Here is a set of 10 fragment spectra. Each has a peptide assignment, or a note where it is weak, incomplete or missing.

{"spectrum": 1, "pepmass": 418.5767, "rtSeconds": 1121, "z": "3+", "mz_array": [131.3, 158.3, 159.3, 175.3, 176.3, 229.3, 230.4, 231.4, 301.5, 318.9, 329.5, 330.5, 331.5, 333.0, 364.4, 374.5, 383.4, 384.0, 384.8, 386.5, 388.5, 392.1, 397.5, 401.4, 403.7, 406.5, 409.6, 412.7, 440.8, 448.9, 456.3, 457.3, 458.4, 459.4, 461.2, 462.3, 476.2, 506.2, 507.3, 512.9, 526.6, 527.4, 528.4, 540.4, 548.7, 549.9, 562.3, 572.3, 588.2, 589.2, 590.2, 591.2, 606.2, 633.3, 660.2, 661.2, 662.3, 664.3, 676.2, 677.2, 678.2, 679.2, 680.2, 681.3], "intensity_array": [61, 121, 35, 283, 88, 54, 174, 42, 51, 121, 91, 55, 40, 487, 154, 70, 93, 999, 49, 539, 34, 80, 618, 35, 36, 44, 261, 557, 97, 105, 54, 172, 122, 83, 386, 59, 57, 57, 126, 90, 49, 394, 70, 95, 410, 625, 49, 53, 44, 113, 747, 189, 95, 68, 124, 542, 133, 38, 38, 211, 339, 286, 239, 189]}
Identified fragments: [(175.3, "y1"), (461.2, "y4"), (590.2, "y5"), (364.4, "y6 2+"), (527.4, "b3"), (664.3, "b4"), (333.0, "b4 2+"), (397.5, "b5 2+"), (440.8, "b6 2+"), (540.4, "b8 2+"), (412.7, "precursor-H2O 3+"), (462.3, "y4 isotope"), (528.4, "b3 isotope"), (591.2, "y5 isotope")]
Match: [TMT6plex]-LLAHESAQR
P(correct): 85%
Lower-ranked matches: none of these, 15%
Error: -0.6 ppm; Bonds covered: 5 of 8; Measured neutral mass: 1252.708 Da

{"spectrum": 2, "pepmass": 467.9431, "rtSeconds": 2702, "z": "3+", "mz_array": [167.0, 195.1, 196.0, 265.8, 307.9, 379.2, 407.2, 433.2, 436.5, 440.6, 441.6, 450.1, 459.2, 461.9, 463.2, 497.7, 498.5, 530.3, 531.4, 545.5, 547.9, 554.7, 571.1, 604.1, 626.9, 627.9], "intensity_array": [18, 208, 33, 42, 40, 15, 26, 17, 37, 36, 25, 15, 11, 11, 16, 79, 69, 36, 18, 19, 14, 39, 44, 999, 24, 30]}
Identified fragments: no ion series assigned
Match: unidentified
Measured neutral mass: 1400.807 Da

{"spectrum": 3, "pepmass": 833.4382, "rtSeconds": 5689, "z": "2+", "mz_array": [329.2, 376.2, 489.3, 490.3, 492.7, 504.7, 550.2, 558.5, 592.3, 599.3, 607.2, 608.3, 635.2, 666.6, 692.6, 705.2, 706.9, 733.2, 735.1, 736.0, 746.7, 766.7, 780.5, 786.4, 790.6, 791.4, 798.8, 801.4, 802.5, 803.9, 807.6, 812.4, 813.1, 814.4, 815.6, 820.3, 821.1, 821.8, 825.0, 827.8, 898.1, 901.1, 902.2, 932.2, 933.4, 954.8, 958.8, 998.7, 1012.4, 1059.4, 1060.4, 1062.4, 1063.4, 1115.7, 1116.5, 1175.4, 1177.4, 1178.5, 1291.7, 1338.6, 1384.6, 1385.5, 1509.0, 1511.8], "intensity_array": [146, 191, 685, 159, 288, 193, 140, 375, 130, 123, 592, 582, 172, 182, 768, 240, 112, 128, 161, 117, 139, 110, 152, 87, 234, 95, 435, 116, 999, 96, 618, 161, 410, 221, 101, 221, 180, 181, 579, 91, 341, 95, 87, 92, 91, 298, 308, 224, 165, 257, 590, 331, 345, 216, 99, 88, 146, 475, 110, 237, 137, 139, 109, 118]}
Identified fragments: [(376.2, "y3"), (489.3, "y4"), (733.2, "y6"), (1059.4, "y9"), (329.2, "b1"), (607.2, "b3"), (735.1, "b4"), (933.4, "b6"), (1062.4, "b7"), (1177.4, "b8"), (814.4, "y7-H2O"), (490.3, "y4 isotope"), (815.6, "y7-H2O isotope")]
Match: [TMT6plex]-VYDQVVEDLNSR
P(correct): 60%
Lower-ranked matches: none of these, 40%
Measured neutral mass: 1664.862 Da

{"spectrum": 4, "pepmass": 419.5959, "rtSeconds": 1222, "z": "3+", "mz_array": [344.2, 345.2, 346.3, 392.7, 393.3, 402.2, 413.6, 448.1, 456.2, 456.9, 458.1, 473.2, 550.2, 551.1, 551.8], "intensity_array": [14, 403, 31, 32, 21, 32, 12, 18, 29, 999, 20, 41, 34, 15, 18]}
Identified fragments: [(473.2, "y2"), (456.9, "y6 2+"), (345.2, "b1"), (392.7, "b5 2+")]
Match: [TMT6plex]-DPSVRPK[TMT6plex]
P(correct): 45%
Lower-ranked matches: none of these, 55%
Measured neutral mass: 1255.766 Da

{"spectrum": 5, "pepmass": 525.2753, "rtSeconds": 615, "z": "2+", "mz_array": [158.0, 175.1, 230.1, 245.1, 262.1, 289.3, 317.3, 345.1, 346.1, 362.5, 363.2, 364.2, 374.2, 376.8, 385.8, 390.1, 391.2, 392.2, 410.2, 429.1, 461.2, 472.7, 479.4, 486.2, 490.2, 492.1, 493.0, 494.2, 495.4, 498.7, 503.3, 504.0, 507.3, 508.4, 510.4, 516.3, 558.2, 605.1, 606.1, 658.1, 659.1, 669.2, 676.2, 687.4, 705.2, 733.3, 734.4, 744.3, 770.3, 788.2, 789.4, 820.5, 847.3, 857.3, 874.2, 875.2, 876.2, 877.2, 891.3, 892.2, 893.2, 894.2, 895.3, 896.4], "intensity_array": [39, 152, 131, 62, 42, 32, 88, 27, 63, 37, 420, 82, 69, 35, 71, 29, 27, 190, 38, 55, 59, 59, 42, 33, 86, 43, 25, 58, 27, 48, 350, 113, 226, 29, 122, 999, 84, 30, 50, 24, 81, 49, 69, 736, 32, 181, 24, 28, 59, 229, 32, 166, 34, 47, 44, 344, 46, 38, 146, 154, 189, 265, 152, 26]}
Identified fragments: [(175.1, "y1"), (262.1, "y2"), (363.2, "y3"), (492.1, "y4"), (676.2, "y6"), (733.3, "y7"), (317.3, "b1"), (374.2, "b2"), (558.2, "b4"), (687.4, "b5"), (788.2, "b6"), (875.2, "b7"), (158.0, "y1-NH3"), (245.1, "y2-NH3"), (345.1, "y3-H2O"), (770.3, "b6-H2O"), (857.3, "b7-H2O"), (289.3, "a1"), (516.3, "precursor-H2O 2+"), (364.2, "y3 isotope"), (734.4, "y7 isotope"), (789.4, "b6 isotope"), (876.2, "b7 isotope")]
Match: [TMT6plex]-SGPSETSR
P(correct): 90%
Lower-ranked matches: none in contention
Error: +0.8 ppm; Bonds covered: 6 of 7; Measured neutral mass: 1048.536 Da

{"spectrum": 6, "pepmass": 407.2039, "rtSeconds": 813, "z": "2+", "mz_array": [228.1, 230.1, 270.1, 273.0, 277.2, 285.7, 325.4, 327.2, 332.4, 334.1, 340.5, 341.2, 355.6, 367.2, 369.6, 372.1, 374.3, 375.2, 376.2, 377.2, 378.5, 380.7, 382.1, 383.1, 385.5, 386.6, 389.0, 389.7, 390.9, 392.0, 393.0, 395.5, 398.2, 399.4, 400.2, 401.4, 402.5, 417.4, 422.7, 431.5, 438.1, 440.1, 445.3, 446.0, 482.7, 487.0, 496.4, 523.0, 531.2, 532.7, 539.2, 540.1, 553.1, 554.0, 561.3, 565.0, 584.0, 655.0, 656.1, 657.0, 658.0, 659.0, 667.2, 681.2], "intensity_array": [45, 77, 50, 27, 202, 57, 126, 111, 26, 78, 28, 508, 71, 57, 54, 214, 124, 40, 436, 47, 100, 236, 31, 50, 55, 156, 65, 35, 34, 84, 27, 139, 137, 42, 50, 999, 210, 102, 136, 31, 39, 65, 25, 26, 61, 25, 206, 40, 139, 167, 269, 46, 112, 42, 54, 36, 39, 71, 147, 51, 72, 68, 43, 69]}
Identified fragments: no ion series assigned
Match: not identified
Measured neutral mass: 812.393 Da

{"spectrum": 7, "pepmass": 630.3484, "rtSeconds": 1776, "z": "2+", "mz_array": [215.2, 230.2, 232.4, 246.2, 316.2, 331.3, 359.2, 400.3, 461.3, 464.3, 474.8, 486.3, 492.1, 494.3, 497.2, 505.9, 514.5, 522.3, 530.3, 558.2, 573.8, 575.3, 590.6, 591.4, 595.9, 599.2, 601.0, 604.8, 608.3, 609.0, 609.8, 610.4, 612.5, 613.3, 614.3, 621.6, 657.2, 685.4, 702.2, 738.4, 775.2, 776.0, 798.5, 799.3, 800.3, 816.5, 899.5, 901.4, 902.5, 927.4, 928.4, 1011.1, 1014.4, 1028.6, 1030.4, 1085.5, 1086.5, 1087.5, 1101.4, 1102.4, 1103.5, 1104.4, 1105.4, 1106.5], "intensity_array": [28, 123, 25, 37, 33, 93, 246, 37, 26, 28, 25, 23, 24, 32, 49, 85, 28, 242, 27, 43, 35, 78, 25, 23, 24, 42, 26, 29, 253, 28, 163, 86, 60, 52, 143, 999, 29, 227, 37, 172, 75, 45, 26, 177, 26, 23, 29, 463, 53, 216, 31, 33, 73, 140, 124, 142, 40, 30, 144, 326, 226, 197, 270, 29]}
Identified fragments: [(246.2, "y2"), (575.3, "y5"), (486.3, "b3"), (685.4, "b5"), (798.5, "b6"), (1014.4, "b8"), (1085.5, "b9"), (558.2, "y5-NH3"), (621.6, "precursor-H2O 2+"), (1086.5, "b9 isotope")]
Match: [TMT6plex]-GAQAQLSEAR
P(correct): 60%
Lower-ranked matches: none of these, 40%
Measured neutral mass: 1258.682 Da

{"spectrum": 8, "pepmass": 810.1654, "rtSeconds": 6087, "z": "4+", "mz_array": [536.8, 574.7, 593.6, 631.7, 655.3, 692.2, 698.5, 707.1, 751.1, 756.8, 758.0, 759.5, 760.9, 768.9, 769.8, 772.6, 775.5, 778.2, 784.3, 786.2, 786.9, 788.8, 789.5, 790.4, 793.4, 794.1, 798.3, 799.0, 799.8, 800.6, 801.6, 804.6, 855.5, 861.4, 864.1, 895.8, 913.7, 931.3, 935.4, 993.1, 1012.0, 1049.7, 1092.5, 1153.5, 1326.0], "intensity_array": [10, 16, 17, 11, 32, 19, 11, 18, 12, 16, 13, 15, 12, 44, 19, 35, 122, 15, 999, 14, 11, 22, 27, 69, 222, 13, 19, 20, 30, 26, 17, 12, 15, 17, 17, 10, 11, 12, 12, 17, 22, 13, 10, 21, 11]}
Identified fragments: [(655.3, "y14 3+"), (768.9, "y17 3+")]
Match: [TMT6plex]-FTGTNIAPDEHVQPQLMFDYDGK[TMT6plex]R
P(correct): 45%
Lower-ranked matches: none of these, 55%
Measured neutral mass: 3236.632 Da

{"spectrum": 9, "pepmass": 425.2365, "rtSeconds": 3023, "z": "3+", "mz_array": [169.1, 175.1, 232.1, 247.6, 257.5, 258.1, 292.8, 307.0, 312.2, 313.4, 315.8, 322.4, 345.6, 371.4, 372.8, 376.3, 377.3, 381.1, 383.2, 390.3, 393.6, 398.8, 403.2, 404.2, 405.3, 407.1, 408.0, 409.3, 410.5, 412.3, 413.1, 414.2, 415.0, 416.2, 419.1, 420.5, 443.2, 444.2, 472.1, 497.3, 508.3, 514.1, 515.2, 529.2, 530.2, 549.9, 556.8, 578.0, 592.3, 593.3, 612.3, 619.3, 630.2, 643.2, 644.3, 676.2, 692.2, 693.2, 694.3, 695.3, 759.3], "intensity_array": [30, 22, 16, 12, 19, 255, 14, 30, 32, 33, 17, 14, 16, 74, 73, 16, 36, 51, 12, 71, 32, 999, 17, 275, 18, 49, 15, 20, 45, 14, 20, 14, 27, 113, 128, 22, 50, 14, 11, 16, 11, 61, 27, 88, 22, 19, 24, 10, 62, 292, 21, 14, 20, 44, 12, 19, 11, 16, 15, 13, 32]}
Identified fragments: no ion series assigned
Match: no reliable match
Measured neutral mass: 1272.688 Da

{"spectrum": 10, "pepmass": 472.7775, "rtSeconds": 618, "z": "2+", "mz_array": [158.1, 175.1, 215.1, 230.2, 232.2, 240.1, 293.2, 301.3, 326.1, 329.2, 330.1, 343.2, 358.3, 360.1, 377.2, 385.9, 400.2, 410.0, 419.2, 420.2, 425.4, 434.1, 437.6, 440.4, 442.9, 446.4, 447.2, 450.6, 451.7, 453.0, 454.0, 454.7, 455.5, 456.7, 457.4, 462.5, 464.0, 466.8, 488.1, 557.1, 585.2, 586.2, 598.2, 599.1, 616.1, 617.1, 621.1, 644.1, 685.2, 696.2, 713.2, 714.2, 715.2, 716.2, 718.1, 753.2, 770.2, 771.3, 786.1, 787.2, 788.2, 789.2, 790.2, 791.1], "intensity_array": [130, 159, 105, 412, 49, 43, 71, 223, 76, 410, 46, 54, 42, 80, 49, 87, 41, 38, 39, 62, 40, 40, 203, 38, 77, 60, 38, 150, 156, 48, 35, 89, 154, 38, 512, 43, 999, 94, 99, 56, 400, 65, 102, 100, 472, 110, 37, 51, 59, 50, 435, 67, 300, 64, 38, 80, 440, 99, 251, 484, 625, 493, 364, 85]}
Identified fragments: [(175.1, "y1"), (360.1, "y3"), (488.1, "y4"), (301.3, "b1"), (358.3, "b2"), (457.4, "b3"), (585.2, "b4"), (770.2, "b6"), (158.1, "y1-NH3"), (343.2, "y3-NH3"), (464.0, "precursor-H2O 2+"), (586.2, "b4 isotope"), (771.3, "b6 isotope")]
Match: [TMT6plex]-AGVQANR
P(correct): 30%
Lower-ranked matches: none of these, 70%
Measured neutral mass: 943.540 Da

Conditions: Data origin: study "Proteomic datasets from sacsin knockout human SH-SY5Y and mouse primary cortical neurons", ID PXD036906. In terms of species, the sample is from Mus musculus. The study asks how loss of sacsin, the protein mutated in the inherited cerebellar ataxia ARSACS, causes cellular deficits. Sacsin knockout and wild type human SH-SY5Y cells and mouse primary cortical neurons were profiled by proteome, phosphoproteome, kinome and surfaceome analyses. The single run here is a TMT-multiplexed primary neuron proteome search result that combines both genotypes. For digestion, trypsin was used. Precursor fragmentation: CID. The fragment scans are low resolution (about ±0.5 m/z).